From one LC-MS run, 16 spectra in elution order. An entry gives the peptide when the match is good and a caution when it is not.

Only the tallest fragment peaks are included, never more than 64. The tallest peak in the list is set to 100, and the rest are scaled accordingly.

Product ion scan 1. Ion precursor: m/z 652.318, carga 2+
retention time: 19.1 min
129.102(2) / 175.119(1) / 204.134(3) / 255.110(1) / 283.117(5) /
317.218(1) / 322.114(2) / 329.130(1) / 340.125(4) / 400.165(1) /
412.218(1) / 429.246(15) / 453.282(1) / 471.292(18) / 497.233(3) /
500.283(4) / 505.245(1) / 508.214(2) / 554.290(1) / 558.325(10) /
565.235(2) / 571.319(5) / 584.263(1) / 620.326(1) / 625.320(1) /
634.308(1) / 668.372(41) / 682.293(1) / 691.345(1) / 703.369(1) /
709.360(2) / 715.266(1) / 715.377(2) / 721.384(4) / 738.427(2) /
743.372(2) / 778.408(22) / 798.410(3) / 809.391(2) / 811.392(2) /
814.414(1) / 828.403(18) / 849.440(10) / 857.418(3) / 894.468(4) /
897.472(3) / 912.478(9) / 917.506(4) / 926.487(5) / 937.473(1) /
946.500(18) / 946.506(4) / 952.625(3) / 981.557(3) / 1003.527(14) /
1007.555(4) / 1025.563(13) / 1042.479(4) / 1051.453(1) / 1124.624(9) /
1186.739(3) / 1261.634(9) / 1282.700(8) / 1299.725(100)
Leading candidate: TFEVHIEPGM[+15.9949]K
Conf.: 25%
Lower-ranked matches: SPDRSGREEGGR isolated at M+1 (prob. 10%); none of these (prob. 65%)
Annotated peaks, assuming the first: {"y8": 926.487, "y1-18": 129.102, "b6-18": 709.360, "y7-18": 809.391, "precursor-64^2+": 620.326}

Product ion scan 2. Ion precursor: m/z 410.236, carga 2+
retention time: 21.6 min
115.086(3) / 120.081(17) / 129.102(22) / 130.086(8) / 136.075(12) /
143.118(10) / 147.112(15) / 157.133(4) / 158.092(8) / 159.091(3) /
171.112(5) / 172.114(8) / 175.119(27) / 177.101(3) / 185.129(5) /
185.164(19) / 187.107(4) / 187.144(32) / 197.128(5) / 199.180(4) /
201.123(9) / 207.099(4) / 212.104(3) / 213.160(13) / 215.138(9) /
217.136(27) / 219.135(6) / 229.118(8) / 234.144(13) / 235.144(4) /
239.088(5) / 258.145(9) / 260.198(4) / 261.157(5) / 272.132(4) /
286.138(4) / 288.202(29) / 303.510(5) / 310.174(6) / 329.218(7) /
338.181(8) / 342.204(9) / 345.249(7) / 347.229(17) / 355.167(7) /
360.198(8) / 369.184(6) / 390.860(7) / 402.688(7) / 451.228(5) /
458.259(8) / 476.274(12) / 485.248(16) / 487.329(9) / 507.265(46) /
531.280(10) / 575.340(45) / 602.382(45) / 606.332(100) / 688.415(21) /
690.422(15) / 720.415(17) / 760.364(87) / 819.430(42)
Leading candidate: MLVELSK
Conf.: 90%
Lower-ranked matches: LMVELSK (prob. 5%)
Modified residues: none
Share of listed intensity explained: 21%
Species: Chlamydomonas reinhardtii
Annotated peaks, assuming the first: {"y5": 575.340, "a2": 217.136, "y1-18": 129.102, "y6": 688.415, "y3": 347.229, "y1": 147.112, "y2": 234.144, "y4": 476.274, "y4-18": 458.259, "y1-17": 130.086, "y3-18": 329.218}

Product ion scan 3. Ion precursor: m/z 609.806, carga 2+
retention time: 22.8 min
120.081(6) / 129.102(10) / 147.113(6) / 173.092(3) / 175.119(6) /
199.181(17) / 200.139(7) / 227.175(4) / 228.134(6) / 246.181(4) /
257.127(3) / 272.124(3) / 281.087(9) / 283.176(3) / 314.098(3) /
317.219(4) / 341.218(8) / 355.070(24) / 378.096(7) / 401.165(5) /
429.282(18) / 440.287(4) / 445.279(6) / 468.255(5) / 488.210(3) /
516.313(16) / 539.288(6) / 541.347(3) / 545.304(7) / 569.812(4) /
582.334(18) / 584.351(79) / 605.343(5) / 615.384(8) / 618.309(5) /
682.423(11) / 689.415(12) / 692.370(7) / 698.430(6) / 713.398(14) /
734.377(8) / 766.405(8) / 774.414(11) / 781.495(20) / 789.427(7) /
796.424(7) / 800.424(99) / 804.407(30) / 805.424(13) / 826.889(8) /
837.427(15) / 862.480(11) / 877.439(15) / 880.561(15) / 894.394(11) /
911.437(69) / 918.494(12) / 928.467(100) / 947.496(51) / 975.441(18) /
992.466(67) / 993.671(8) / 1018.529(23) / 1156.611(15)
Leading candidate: EAAFSEPAGLAR
Conf.: 85%
Lower-ranked matches: none of these (prob. 15%)
Modified residues: none
Share of listed intensity explained: 28%
Species: Chlamydomonas reinhardtii
Annotated peaks: {"y8": 800.424, "y6": 584.351, "y9": 947.496, "y10": 1018.529, "y7": 713.398, "y1": 175.119, "Imm-F": 120.081, "a2": 173.092, "b3": 272.124, "b5-18": 488.210}

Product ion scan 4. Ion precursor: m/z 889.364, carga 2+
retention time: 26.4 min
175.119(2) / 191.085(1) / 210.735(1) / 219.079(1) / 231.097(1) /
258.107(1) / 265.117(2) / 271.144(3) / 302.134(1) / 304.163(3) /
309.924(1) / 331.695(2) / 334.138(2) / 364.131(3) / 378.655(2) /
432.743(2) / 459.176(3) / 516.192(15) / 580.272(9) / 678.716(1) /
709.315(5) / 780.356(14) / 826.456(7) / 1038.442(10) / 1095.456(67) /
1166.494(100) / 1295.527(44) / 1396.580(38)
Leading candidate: unidentified

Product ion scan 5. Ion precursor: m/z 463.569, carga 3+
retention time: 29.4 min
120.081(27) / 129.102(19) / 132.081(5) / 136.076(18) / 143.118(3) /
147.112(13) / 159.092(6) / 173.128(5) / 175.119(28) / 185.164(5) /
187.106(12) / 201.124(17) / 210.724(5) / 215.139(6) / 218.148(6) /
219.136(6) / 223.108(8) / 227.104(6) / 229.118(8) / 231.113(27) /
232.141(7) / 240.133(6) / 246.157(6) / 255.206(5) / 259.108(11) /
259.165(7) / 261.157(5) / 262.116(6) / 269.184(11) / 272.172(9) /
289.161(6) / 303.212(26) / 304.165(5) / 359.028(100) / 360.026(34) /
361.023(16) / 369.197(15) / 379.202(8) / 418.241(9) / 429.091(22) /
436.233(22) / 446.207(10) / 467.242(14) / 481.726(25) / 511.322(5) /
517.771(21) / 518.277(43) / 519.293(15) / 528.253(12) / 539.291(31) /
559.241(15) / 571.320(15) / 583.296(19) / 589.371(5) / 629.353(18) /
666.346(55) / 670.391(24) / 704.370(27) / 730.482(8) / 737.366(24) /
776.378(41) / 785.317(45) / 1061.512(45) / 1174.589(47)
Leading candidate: VDIVADWSDGRR
Conf.: 75%
Lower-ranked matches: none of these (prob. 25%)
Annotated peaks: {"y10": 1174.589, "y9": 1061.512, "y6": 776.378, "y1": 175.119, "y8^2+": 481.726, "a2": 187.106, "y7^2+": 446.207, "Imm-W": 159.092}

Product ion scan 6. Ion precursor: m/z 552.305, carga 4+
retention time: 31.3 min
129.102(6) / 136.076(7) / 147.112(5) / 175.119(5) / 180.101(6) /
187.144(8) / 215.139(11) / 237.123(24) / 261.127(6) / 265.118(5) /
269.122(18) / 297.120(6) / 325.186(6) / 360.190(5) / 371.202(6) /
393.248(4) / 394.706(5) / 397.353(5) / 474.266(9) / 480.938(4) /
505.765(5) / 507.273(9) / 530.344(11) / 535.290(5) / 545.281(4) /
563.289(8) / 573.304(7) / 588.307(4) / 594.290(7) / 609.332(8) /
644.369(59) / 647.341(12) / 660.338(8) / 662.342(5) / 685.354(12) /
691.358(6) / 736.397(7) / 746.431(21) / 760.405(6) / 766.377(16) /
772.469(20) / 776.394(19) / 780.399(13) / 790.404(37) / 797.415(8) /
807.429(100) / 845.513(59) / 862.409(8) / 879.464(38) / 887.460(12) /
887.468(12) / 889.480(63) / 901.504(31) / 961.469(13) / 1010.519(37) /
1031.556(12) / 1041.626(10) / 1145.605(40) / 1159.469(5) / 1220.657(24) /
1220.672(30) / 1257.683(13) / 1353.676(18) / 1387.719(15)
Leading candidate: VPNLTHPQVPIGGEEHAAVLK
Conf.: 40%
Lower-ranked matches: none of these (prob. 60%)
Annotated peaks: {"y10": 1010.519, "y12": 1220.657, "b15-17^2+": 776.394, "b8": 887.468, "b13-17^2+": 647.341, "y1-18": 129.102, "b7-18^2+": 371.202, "y10^2+": 505.765, "y1": 147.112}

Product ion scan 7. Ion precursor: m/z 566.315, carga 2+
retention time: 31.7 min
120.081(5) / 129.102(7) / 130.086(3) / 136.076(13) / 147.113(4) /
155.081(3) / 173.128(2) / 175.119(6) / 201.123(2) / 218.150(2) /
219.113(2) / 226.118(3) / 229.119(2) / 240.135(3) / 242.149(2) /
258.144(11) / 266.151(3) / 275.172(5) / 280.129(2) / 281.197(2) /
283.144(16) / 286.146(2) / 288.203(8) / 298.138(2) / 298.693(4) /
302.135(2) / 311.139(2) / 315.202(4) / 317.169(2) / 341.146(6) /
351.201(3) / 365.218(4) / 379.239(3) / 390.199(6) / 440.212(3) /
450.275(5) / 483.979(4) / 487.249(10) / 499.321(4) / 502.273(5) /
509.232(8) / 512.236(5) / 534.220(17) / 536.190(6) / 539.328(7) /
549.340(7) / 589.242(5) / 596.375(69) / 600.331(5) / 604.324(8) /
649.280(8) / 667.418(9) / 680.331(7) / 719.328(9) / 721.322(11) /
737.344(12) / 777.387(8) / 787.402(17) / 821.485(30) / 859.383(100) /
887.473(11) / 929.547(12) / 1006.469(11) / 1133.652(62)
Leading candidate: YFGPAPPALAK
Conf.: 90%
Lower-ranked matches: n/a
Modified residues: none
Share of listed intensity explained: 28%
Species: Chlamydomonas reinhardtii
Annotated peaks: {"y6": 596.375, "y9": 821.485, "a2": 283.144, "Imm-Y": 136.076, "y7": 667.418, "y1-18": 129.102, "Imm-F": 120.081, "y1": 147.113, "y6^2+": 298.693, "y5": 499.321, "int(GPA)": 226.118, "y1-17": 130.086, "int(PAP)": 266.151, "y2": 218.150, "b2": 311.139, "y2-17": 201.123}

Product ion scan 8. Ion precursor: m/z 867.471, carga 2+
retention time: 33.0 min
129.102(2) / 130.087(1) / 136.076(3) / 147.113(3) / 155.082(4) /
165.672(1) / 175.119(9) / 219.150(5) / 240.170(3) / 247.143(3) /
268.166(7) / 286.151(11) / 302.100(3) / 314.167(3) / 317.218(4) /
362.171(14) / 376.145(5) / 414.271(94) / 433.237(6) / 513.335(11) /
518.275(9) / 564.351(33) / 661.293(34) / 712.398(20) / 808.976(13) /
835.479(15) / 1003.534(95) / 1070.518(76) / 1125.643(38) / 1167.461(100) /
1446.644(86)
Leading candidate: no confident match

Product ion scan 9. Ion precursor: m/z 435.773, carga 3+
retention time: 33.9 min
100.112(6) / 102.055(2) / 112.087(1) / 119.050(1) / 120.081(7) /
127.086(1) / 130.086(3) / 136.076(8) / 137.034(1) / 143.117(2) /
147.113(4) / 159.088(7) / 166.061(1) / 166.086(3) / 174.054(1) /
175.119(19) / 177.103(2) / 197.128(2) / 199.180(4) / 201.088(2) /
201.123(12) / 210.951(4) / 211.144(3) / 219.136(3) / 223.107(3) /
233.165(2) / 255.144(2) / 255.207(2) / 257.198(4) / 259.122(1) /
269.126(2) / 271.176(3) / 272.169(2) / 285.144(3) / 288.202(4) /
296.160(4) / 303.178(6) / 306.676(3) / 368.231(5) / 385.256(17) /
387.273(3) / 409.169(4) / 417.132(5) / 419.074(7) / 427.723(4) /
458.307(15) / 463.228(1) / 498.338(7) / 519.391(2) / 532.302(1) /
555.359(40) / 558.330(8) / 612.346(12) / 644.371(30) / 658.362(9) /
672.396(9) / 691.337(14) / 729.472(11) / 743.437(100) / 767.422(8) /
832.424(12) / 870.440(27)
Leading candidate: no confident match

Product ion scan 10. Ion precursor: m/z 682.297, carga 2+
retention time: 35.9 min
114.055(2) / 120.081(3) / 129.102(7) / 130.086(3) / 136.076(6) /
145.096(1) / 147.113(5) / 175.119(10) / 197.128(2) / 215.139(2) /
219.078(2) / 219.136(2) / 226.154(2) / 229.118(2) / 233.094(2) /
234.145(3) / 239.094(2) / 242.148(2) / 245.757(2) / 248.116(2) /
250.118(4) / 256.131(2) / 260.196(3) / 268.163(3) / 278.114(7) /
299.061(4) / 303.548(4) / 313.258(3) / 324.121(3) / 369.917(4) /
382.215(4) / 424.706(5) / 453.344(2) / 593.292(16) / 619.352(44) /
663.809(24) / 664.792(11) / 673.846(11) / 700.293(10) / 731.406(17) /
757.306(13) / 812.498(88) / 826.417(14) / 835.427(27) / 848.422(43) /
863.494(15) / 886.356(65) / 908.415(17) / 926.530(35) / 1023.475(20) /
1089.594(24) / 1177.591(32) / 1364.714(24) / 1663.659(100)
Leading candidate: no peptide assigned

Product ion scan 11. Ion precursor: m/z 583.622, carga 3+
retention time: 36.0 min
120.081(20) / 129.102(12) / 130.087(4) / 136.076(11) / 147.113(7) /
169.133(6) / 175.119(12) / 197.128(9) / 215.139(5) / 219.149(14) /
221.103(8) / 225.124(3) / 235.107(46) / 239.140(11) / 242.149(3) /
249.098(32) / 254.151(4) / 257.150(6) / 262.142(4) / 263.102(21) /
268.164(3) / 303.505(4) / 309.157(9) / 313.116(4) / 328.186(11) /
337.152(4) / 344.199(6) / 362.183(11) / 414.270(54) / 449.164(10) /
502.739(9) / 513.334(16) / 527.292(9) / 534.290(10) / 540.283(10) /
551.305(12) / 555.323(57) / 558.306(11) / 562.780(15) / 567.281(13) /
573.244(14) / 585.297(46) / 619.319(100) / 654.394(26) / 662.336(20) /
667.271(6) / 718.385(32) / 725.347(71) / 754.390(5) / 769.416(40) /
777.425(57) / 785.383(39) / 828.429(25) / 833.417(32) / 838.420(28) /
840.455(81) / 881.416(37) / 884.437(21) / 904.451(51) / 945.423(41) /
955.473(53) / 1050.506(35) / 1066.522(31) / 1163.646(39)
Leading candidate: none found

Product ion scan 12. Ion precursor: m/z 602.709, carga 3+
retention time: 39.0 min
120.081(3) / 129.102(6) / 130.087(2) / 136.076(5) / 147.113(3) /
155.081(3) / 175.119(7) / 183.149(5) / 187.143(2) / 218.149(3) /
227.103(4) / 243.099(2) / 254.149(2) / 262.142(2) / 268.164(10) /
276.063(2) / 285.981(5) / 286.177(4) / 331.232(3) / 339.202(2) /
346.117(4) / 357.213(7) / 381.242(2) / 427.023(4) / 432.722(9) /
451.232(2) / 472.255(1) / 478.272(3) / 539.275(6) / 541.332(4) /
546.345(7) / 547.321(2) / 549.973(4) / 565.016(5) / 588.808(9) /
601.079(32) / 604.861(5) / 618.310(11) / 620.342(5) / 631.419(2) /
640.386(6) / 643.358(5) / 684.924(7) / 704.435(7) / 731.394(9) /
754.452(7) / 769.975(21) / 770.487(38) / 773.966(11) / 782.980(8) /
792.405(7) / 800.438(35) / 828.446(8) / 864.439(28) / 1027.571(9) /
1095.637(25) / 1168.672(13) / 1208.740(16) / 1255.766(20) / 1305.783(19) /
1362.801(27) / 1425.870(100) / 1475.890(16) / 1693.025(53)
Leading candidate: AGVSLLGRELVPLLGRR
Conf.: 35%
Lower-ranked matches: none of these (prob. 65%)
Annotated peaks: {"b11": 1095.637, "b13": 1305.783, "y10": 1208.740, "b15": 1475.890, "b8": 754.452, "y1": 175.119, "b6": 541.332}

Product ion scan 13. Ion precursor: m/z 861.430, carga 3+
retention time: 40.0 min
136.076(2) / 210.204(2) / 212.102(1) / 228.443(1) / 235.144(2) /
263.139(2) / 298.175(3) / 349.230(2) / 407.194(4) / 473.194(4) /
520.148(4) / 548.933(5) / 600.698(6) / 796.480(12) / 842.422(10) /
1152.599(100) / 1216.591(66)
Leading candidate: no peptide assigned

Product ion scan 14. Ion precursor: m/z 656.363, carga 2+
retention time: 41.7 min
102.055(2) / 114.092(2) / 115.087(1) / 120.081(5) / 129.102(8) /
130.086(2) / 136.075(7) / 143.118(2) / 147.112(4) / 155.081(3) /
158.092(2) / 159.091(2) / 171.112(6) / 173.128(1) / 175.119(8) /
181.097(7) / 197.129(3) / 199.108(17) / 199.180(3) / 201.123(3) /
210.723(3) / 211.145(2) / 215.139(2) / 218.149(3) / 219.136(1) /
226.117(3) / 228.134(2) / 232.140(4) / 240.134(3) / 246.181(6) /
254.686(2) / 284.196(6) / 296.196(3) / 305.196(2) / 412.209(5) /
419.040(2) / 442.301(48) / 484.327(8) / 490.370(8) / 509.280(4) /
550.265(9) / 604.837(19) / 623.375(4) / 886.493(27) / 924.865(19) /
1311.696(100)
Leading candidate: not identified

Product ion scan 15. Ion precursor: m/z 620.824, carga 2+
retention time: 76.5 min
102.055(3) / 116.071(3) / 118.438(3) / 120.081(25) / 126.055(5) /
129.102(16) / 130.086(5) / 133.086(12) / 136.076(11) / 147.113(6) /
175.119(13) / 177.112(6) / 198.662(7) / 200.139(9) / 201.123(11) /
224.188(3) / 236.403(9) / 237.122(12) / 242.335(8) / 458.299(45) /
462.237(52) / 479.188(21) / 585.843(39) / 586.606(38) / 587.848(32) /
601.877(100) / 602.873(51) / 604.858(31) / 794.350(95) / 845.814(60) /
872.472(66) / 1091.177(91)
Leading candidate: no reliable match

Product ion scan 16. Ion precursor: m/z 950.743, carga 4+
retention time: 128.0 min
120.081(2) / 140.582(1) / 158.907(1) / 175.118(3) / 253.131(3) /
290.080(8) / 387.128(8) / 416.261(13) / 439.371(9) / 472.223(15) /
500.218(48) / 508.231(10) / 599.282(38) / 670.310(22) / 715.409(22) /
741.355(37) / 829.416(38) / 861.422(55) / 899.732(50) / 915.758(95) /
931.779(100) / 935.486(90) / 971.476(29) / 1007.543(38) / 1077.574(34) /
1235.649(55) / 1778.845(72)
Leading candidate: no reliable match

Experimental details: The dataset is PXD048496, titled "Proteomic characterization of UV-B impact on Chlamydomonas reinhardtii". Sample from Chlamydomonas reinhardtii. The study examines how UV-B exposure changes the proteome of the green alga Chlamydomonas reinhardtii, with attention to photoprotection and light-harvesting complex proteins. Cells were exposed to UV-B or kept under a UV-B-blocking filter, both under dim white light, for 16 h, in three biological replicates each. Sample details: material: cells, membrane-enriched pellet; treatment: UV-B; time: 16 h; medium: High Salt Medium. The protease used was trypsin. Acquisition was done on Q Exactive HF.